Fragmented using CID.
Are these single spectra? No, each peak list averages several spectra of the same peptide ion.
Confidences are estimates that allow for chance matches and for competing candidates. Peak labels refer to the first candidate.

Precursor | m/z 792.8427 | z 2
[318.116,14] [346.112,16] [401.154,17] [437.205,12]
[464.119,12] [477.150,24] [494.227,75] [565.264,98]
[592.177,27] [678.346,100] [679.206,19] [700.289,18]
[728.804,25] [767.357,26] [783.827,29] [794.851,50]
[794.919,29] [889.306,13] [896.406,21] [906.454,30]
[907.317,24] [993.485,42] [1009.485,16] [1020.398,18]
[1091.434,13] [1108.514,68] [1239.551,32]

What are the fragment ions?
[(437.21, "y3"), (494.23, "y4"), (565.26, "y5"), (678.35, "y6"), (906.45, "y8"), (993.49, "y9"), (1108.51, "y10"), (1239.55, "y11"), (700.29, "y12++"), (728.80, "y13++"), (346.11, "b4"), (477.15, "b5"), (592.18, "b6"), (679.21, "b7"), (907.32, "b9"), (1020.40, "b10"), (1091.43, "b11"), (889.31, "b9-H2O"), (318.12, "a4"), (783.83, "prec-H2O++"), (464.12, "GC[Carbamidomethyl]MD internal")]

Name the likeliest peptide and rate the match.
GAGC[Carbamidomethyl]MDSDILAGFDR, 0.99

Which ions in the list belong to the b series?
b4, b5, b6, b7, b9, b10 and b11.

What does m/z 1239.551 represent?
Assignment for m/z 1239.551: y11, i.e. the last 11 residues (MDSDILAGFDR), charge 1+.

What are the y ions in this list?
y3, y4, y5, y6, y8, y9, y10, y11, y12 and y13.

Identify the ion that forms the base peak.
The ion observed at m/z 678.346 is y6. It represents the last 6 residues (LAGFDR), charge 1+.